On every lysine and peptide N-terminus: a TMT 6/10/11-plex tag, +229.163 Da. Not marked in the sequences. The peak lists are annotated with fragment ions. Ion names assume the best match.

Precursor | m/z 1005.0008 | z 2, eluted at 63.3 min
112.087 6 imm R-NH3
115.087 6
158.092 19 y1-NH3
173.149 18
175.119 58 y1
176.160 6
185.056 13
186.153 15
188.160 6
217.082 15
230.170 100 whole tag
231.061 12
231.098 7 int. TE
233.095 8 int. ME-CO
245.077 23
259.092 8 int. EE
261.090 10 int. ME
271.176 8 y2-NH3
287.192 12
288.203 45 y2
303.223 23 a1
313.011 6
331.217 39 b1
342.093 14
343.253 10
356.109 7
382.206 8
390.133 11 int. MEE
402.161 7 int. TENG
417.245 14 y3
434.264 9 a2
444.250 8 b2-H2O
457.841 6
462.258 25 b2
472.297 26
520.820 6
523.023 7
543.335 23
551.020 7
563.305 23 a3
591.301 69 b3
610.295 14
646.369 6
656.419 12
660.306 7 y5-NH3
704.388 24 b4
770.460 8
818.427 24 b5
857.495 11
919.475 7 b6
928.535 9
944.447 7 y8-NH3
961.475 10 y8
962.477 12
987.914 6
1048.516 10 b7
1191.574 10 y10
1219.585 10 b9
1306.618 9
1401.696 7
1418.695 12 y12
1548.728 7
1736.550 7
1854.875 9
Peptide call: TMEINTENGIMEELR - 99%
Modified residues: only the fixed ones
Calculated monoisotopic mass: 2007.9808 Da
Mass error: +3.1 ppm
Share of listed intensity explained: 63%
Bonds covered: 11 of 14
Order not fixed by the main ion series: N8-G9, I10-E12

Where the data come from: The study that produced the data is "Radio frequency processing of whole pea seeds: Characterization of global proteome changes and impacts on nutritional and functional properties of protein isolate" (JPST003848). The sample under study is from Lathyrus oleraceus subsp. oleraceus. Sample conditions: material: seed protein isolate. Enzyme used for proteolysis: trypsin. Acquisition details: instrument Q Exactive, fragmentation HCD.